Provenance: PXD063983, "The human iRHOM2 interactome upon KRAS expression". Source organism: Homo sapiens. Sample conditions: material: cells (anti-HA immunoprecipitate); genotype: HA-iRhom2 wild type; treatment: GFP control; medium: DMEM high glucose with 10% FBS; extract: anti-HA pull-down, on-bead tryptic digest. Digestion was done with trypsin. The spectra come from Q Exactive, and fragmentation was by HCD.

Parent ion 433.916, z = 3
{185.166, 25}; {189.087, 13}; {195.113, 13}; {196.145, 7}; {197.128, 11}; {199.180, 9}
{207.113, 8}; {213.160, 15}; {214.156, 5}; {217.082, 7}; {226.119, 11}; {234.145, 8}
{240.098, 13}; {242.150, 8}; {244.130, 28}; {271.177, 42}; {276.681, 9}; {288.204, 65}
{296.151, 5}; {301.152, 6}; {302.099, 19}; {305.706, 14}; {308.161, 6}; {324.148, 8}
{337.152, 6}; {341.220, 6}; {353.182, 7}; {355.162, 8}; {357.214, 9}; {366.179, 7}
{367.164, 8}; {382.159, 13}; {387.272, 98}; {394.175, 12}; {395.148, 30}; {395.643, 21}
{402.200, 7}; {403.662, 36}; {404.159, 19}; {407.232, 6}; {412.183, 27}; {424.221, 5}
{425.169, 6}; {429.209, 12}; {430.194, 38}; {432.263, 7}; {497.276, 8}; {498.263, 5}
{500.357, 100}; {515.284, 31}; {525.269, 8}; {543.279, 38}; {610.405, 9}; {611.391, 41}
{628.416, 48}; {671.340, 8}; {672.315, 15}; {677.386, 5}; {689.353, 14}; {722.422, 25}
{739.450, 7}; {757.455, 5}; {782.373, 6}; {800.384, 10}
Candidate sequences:
1) KDGQ(deam)IEQLVLR (95%)
Modified residues: deamidation on Q4
Chemical formula: C56H98N16O19
Theoretical neutral mass: 1298.7194 Da
Intensity explained: 63%
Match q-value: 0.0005
Source protein: Inactive rhomboid protein 2 (RHBDF2, Q6PJF5)
Protein positions: 479-489
Explained peaks:
{185.166, 25} <internal-LV-CO>; {189.087, 13} <?>; {195.113, 13} <?>; {196.145, 7} <?>; {197.128, 11} <?>; {199.180, 9} <?>
{207.113, 8} <?>; {213.160, 15} <internal-LV>; {214.156, 5} <internal-QL-CO>; {217.082, 7} <?>; {226.119, 11} <b(2)-H2O>; {234.145, 8} <?>
{240.098, 13} <?>; {242.150, 8} <internal-QL>; {244.130, 28} <b(2)>; {271.177, 42} <y(2)-NH3>; {276.681, 9} <?>; {288.204, 65} <y(2)>
{296.151, 5} <?>; {301.152, 6} <b(3)>; {302.099, 19} <internal-DGQ(deam)>; {305.706, 14} <?>; {308.161, 6} <?>; {324.148, 8} <?>
{337.152, 6} <?>; {341.220, 6} <internal-QLV>; {353.182, 7} <?>; {355.162, 8} <?>; {357.214, 9} <?>; {366.179, 7} <?>
{367.164, 8} <?>; {382.159, 13} <?>; {387.272, 98} <y(3)>; {394.175, 12} <?>; {395.148, 30} <?>; {395.643, 21} <?>
{402.200, 7} <a(4)>; {403.662, 36} <?>; {404.159, 19} <?>; {407.232, 6} <?>; {412.183, 27} <b(4)-H2O>; {424.221, 5} <?>
{425.169, 6} <?>; {429.209, 12} <?>; {430.194, 38} <b(4)>; {432.263, 7} <?>; {497.276, 8} <?>; {498.263, 5} <b(9)-NH3 2+>
{500.357, 100} <y(4)>; {515.284, 31} <a(5)>; {525.269, 8} <b(5)-H2O>; {543.279, 38} <b(5)>; {610.405, 9} <?>; {611.391, 41} <y(5)-NH3>
{628.416, 48} <y(5)>; {671.340, 8} <?>; {672.315, 15} <b(6)>; {677.386, 5} <?>; {689.353, 14} <?>; {722.422, 25} <?>
{739.450, 7} <y(6)-H2O>; {757.455, 5} <y(6)>; {782.373, 6} <b(7)-H2O>; {800.384, 10} <b(7)>